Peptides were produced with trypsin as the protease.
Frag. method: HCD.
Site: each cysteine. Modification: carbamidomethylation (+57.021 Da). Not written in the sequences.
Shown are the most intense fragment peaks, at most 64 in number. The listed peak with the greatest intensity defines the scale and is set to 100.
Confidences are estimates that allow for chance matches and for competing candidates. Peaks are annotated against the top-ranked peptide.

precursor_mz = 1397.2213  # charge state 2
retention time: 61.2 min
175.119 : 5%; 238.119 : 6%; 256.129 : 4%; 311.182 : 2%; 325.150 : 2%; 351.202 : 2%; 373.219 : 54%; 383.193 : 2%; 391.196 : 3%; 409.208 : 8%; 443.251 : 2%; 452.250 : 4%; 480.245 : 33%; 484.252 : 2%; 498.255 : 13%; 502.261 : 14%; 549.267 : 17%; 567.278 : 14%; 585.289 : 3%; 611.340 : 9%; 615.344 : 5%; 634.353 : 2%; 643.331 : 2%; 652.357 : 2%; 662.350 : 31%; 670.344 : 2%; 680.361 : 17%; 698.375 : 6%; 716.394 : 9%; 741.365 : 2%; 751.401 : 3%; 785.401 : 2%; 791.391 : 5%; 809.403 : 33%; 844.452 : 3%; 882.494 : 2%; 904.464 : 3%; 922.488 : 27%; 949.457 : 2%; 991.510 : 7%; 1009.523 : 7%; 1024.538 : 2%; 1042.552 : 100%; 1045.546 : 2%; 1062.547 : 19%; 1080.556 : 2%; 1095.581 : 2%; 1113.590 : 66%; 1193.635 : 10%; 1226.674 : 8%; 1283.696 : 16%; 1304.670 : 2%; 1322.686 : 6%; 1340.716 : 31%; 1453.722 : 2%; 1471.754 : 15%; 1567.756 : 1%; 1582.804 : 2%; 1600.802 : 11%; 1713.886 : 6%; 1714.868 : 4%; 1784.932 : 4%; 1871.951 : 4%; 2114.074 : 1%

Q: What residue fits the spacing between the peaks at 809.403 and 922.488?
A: Observed 113.085, residue mass 113.084, matched to leucine or isoleucine (L/I).

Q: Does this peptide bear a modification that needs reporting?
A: Yes. On the peptide: cyclisation to pyroglutamate on the N-terminus.

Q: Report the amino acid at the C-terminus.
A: Arginine, R.

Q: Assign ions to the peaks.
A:
175.119,y1 +R
373.219,y3 +PT
502.261,y4 +E
615.344,y5 +L
716.394,y6 +T
844.452,y7 +Q
1042.552,y9 +PT
1113.590,y10 +A
1226.674,y11 +L
1283.696,y12 +G
1340.716,y13 +G
1471.754,y14 +M
1600.802,y15 +E
1713.886,y16 +L
1784.932,y17 +A
1871.951,y18 +S
2114.074,y20 +EL
409.208,b4
480.245,b5 +A
567.278,b6 +S
680.361,b7 +I
809.403,b8 +E
922.488,b9 +L
1009.523,b10 +S
1080.556,b11 +A
1193.635,b12 +L
1322.686,b13 +E
1453.722,b14 +M
1567.756,b16 +GG
484.252,y4-H2O
1024.538,y9-H2O
1095.581,y10-H2O
391.196,b4-H2O
549.267,b6-H2O
662.350,b7-H2O
791.391,b8-H2O
991.510,b10-H2O
1062.547,b11-H2O
1304.670,b13-H2O
452.250,a5
238.119,internal-SPA-H2O
256.129,internal-SPA
443.251,internal-SIEL
498.255,internal-PASIE
611.340,internal-PASIEL
670.344,internal-PTQTLE

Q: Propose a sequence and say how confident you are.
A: [Gln->pyro-Glu]-QISPASIELSALEMGGLAPTQTLEPTR [0.99]